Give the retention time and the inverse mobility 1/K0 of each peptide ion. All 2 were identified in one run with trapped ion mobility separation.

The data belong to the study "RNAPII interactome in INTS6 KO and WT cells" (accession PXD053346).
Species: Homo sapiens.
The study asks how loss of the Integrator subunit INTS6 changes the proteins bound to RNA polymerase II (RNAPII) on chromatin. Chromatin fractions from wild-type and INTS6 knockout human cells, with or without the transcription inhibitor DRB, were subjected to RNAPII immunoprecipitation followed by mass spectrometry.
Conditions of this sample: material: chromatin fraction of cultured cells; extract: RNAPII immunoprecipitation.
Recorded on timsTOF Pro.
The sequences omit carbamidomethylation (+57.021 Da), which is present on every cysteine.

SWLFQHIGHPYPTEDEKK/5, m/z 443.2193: 23.8 min, 1/K0 0.781
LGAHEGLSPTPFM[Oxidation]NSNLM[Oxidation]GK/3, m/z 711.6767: 21.6 min, 1/K0 0.863